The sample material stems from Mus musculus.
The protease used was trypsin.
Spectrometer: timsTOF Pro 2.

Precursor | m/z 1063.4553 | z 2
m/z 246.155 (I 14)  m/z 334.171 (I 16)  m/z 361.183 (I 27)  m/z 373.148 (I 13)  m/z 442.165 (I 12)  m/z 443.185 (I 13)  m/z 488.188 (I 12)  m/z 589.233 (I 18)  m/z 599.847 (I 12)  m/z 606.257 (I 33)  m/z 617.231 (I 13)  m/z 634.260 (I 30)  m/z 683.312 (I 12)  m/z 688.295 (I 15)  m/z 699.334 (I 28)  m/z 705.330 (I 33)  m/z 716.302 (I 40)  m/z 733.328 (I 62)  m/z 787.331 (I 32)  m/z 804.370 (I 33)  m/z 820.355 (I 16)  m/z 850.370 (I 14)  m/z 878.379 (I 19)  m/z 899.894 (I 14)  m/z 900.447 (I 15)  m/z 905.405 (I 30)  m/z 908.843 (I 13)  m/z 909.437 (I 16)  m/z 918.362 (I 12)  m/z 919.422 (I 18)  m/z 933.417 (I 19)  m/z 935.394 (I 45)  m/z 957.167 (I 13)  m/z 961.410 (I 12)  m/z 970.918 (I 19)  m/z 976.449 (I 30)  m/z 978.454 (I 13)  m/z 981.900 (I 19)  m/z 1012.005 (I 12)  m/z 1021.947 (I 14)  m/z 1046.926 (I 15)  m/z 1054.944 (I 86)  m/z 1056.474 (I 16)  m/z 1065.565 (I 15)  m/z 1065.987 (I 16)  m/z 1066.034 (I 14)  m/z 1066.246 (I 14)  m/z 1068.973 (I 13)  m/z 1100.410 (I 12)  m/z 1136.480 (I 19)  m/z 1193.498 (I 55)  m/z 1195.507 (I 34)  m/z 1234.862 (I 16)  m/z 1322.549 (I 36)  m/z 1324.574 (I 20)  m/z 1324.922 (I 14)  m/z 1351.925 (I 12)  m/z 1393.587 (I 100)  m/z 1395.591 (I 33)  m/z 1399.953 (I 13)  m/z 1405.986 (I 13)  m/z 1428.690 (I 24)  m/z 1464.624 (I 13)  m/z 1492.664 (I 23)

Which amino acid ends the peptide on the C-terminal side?
Lysine, K.

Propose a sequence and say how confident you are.
* WADNFVAEGC(cam)GGSQEHSFK: 0.99

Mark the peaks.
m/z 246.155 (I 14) [?]  m/z 334.171 (I 16) [?]  m/z 361.183 (I 27) [?]  m/z 373.148 (I 13) [b3]  m/z 442.165 (I 12) [?]  m/z 443.185 (I 13) [?]  m/z 488.188 (I 12) [?]  m/z 589.233 (I 18) [?]  m/z 599.847 (I 12) [?]  m/z 606.257 (I 33) [?]  m/z 617.231 (I 13) [b5-NH3]  m/z 634.260 (I 30) [b5]  m/z 683.312 (I 12) [?]  m/z 688.295 (I 15) [y13-H2O 2+]  m/z 699.334 (I 28) [?]  m/z 705.330 (I 33) [?]  m/z 716.302 (I 40) [b6-NH3]  m/z 733.328 (I 62) [b6]  m/z 787.331 (I 32) [b7-NH3]  m/z 804.370 (I 33) [b7]  m/z 820.355 (I 16) [y15 2+]  m/z 850.370 (I 14) [?]  m/z 878.379 (I 19) [?]  m/z 899.894 (I 14) [?]  m/z 900.447 (I 15) [?]  m/z 905.405 (I 30) [?]  m/z 908.843 (I 13) [?]  m/z 909.437 (I 16) [?]  m/z 918.362 (I 12) [?]  m/z 919.422 (I 18) [y8]  m/z 933.417 (I 19) [b8]  m/z 935.394 (I 45) [?]  m/z 957.167 (I 13) [?]  m/z 961.410 (I 12) [y18-H2O 2+]  m/z 970.918 (I 19) [?]  m/z 976.449 (I 30) [y9]  m/z 978.454 (I 13) [?]  m/z 981.900 (I 19) [b18-NH3 2+]  m/z 1012.005 (I 12) [?]  m/z 1021.947 (I 14) [?]  m/z 1046.926 (I 15) [?]  m/z 1054.944 (I 86) [precursor-NH3 2+]  m/z 1056.474 (I 16) [?]  m/z 1065.565 (I 15) [?]  m/z 1065.987 (I 16) [?]  m/z 1066.034 (I 14) [?]  m/z 1066.246 (I 14) [?]  m/z 1068.973 (I 13) [?]  m/z 1100.410 (I 12) [?]  m/z 1136.480 (I 19) [y10]  m/z 1193.498 (I 55) [y11]  m/z 1195.507 (I 34) [?]  m/z 1234.862 (I 16) [?]  m/z 1322.549 (I 36) [y12]  m/z 1324.574 (I 20) [?]  m/z 1324.922 (I 14) [?]  m/z 1351.925 (I 12) [?]  m/z 1393.587 (I 100) [y13]  m/z 1395.591 (I 33) [?]  m/z 1399.953 (I 13) [?]  m/z 1405.986 (I 13) [?]  m/z 1428.690 (I 24) [?]  m/z 1464.624 (I 13) [?]  m/z 1492.664 (I 23) [y14]

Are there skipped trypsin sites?
Zero.